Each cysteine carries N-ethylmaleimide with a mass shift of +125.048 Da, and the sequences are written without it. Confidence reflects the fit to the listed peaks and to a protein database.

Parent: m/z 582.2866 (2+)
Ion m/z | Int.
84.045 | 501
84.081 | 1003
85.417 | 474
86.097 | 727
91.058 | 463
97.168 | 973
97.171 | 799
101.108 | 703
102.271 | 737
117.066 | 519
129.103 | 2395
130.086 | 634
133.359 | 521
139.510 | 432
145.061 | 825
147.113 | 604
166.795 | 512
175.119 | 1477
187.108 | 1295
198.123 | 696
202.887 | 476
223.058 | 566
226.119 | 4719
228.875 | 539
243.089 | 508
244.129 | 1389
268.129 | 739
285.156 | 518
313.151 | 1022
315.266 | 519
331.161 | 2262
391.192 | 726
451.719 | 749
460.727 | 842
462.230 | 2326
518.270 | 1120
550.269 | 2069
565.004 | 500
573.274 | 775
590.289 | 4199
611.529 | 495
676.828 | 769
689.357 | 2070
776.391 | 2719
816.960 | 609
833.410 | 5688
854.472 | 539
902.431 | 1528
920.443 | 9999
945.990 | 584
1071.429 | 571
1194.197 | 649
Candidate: GSVSGSVQATDR
Estimated probability: 99%
Modified residues: none | Share of listed intensity explained: 65% | Residues whose order the peaks leave open: G1-S2, T10-D11
Fragment assignments: 84.045: Imm-Q-NH3, 117.066: a2, 145.061: b2, 175.119: y1, 187.108: internal SV, 226.119: b3-H2O, 244.129: b3, 313.151: b4-H2O, 331.161: b4, 391.192: y3, 451.719: y9-H2O²⁺, 460.727: y9²⁺, 462.230: y4, 590.289: y5, 689.357: y6, 776.391: y7, 833.410: y8, 902.431: y9-H2O, 920.443: y9

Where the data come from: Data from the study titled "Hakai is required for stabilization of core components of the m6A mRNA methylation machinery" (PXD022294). Sample: Drosophila melanogaster. Recorded for this sample: strain: S2R+; material: cells; genotype: control knockdown (lacZ dsRNA). The proteins had been digested by trypsin. Acquisition details: instrument Q Exactive Plus, fragmentation HCD.